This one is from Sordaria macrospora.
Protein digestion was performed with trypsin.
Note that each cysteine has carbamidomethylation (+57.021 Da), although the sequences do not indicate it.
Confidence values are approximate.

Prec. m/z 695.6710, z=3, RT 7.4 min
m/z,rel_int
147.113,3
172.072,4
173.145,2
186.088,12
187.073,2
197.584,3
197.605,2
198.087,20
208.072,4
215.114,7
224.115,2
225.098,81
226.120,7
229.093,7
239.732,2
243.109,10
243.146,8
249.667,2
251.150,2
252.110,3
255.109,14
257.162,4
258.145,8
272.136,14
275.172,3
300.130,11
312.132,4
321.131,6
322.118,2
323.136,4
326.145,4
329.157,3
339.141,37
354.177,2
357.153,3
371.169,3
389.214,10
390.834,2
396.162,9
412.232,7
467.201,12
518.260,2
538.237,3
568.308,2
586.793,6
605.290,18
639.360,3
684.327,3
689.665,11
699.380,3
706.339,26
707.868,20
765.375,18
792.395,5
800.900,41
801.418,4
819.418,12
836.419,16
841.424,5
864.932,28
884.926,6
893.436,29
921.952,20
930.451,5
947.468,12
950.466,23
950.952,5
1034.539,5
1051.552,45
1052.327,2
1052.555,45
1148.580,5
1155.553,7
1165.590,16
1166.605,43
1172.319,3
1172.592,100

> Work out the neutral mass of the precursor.
From (m/z − 1.00728) × 3 we get 2083.991 Da.

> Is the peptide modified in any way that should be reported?
No reportable modification.

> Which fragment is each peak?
{"147.113": "y1+", "172.072": "internal-GGG", "186.088": "b3+", "187.073": "internal-AD", "215.114": "a4+", "225.098": "b4-H2O+", "226.120": "internal-PQ", "229.093": "internal-GGGG", "243.109": "b4+", "243.146": "internal-NK", "257.162": "y2-H2O+", "258.145": "y2-NH3+", "272.136": "a5+", "275.172": "y2+", "300.130": "b5+", "329.157": "a6+", "339.141": "b6-H2O+", "354.177": "internal-PQQ", "357.153": "b6+", "389.214": "y3+", "396.162": "b7-H2O+", "467.201": "b8-H2O+", "518.260": "y4+", "538.237": "b9-H2O+", "568.308": "internal-PQQLT", "586.793": "y10++", "605.290": "y5+", "689.665": "precursor-H2O+++", "706.339": "y6+", "707.868": "y12++", "765.375": "y13++", "792.395": "y14-NH3++", "800.900": "y14++", "801.418": "y7-H2O+", "819.418": "y7+", "836.419": "y15++", "864.932": "y16++", "884.926": "y17-NH3++", "893.436": "y17++", "921.952": "y18++", "930.451": "y8-NH3+", "947.468": "y8+", "950.466": "y19++", "1155.553": "y10-NH3+", "1172.592": "y10+"}

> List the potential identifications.
GGAGGGGAADNKPQQLTSENQK (confidence 99%)
Apparently also in the isolation window: SHNPISDNLHQK, 2+, precursor 695.35. Ions: y3+ 412.232, y5+ 639.360, y9+ 1051.552, y10+ 1165.590